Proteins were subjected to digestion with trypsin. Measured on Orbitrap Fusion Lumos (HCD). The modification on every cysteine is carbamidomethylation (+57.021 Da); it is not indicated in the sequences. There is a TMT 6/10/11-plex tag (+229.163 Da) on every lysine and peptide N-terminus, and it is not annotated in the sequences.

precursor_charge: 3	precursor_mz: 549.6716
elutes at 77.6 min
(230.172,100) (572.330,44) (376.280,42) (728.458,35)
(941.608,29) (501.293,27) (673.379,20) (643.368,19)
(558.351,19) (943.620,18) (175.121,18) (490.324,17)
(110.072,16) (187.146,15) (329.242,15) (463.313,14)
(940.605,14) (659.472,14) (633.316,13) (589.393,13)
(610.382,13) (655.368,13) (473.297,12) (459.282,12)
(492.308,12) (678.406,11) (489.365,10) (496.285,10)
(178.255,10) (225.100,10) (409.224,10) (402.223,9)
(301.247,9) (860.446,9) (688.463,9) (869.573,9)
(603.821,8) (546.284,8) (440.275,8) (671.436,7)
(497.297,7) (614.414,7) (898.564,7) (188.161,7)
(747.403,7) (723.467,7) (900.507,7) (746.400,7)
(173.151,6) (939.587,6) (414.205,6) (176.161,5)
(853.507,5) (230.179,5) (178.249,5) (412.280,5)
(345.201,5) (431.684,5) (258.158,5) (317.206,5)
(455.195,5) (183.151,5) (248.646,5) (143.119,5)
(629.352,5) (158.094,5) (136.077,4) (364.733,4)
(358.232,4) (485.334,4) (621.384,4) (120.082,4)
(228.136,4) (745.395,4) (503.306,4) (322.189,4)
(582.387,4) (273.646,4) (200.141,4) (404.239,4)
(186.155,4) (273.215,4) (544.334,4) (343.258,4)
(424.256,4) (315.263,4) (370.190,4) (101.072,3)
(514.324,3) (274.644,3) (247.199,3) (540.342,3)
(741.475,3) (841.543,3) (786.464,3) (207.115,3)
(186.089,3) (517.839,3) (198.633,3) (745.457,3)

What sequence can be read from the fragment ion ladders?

Precursor m/z = 549.6716, charge = 3+, neutral mass = 1645.993 Da.

y series | from C-terminus | start H2O + H+ (19.018):
y1 376.280: +357.262 = K(+229.16)
y2 463.313: +87.033 = S
y4 621.384: +158.071 = a gap that could be A + S, or G + T
y5 678.406: +57.022 = G
Last y ion to MH+: 968.59 = a gap (residues unknown)

b series read N-terminus first; origin at a proton (1.007):
b1 358.232: +357.225 = Q with the terminal +229.16
b2 459.282: +101.050 = T
b3 558.351: +99.069 = V
b4 671.436: +113.085 = L/I
b5 728.458: +57.022 = G
b6 841.543: +113.085 = L/I
b7 898.564: +57.021 = G

The complement of y 678.406 lies 71.04 from b 898.564: A

From these steps alone: QTVLGLGAG[gap 158.071]SK. I and L are not distinguished.

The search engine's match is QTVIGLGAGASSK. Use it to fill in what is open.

AS weighs 158.069, for the gap of 158.071.
Total: 1645.977 Da calculated, 1645.993 Da from the precursor.

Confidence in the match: 0.99
What each peak is: imm Q = 101.072 | whole tag = 230.172 | b1 = 358.232 | y1 = 376.280 | b2 = 459.282 | y2 = 463.313 | b3-H2O = 540.342 | b3 = 558.351 | y4 = 621.384 | b4 = 671.436 | y5 = 678.406 | b5 = 728.458 | b6 = 841.543 | b7 = 898.564